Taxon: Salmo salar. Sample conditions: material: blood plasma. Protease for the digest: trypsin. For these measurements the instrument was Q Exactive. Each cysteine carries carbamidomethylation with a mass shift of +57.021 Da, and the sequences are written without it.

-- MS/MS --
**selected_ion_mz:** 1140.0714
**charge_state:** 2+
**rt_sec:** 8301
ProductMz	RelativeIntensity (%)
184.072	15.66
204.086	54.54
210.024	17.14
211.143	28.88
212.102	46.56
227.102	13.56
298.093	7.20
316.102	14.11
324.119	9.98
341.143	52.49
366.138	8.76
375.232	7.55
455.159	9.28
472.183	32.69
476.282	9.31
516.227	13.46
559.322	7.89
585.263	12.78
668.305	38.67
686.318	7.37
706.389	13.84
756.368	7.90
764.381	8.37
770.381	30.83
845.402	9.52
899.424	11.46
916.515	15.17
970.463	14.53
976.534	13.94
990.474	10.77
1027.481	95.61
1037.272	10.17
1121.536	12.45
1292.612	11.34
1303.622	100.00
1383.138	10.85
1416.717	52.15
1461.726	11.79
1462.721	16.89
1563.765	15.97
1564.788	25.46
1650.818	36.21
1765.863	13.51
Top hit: LPTTTDSFLYLGAEYMSTIR (0.99)
Modifications: none; Formula: C103H159N23O33S; Precursor mass error: +4.0 ppm; Matched intensity: 46%; Cleavages seen: 11 of 19; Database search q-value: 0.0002; Observed mass: 2278.128 Da; Order not shown by the fragments: L1-P2, Y10-L11, Y15-M16, S17-R20
Ions assigned:
- y11, 1303.622
- y9, 1027.481
- y12, 1416.717
- y14, 1650.818
- y6, 770.381
- b2, 211.143
- y13, 1563.765
- y8, 970.463
- y15, 1765.863
- PTTTD internal, 516.227
- b10-H2O, 1121.536
- y7, 899.424
- b8-H2O, 845.402
- y4, 476.282